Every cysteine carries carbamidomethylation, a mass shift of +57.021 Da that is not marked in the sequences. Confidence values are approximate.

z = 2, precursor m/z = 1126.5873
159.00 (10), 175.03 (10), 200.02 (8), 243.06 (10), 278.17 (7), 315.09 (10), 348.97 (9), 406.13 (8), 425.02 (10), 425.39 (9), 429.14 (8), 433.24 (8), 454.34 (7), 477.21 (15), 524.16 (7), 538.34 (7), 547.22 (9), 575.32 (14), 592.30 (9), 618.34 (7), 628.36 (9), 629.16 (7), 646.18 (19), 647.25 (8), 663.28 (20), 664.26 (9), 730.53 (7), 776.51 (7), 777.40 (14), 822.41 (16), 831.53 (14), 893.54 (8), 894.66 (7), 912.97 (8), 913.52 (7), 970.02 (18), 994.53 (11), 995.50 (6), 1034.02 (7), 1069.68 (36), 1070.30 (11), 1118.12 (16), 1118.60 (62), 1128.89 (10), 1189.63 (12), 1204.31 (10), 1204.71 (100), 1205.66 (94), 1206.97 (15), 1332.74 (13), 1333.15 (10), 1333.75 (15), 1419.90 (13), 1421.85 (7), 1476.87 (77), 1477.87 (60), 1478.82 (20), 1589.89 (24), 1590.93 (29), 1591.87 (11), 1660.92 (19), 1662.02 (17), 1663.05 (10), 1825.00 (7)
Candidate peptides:
* NAQ[Deamidated]NYAIGSKPLTAALNVYSR | 0.60
* NAQN[Deamidated]YAIGSKPLTAALNVYSR | 0.25
* N[Deamidated]AQNYAIGSKPLTAALNVYSR | 0.10
Precursor neutral mass: 2251.160 Da
Fragment assignments (best match): 175.03 y(1), 425.39 y(3), 524.16 y(4), 822.41 y(7), 893.54 y(8), 994.53 y(9), 1204.71 y(11), 1332.74 y(12), 1419.90 y(13), 1476.87 y(14), 1589.89 y(15), 1660.92 y(16), 912.97 y(17)(2+), 970.02 y(18)(2+), 1034.02 y(19)(2+), 1069.68 y(20)(2+), 315.09 b(3), 429.14 b(4), 592.30 b(5), 663.28 b(6), 776.51 b(7), 575.32 b(5)-NH3, 646.18 b(6)-NH3, 647.25 b(6)-NH3 13C, 664.26 b(6) 13C, 995.50 y(9) 13C, 1205.66 y(11) 13C, 1477.87 y(14) 13C, 1590.93 y(15) 13C, 1662.02 y(16) 13C

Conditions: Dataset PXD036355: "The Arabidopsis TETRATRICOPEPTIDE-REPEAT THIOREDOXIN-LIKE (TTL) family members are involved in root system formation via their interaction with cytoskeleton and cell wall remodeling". The sample was prepared from Arabidopsis thaliana. The digest was prepared with trypsin. What were the spectra measured on? Orbitrap Fusion. MS2 resolution: low (0.5 m/z tolerance).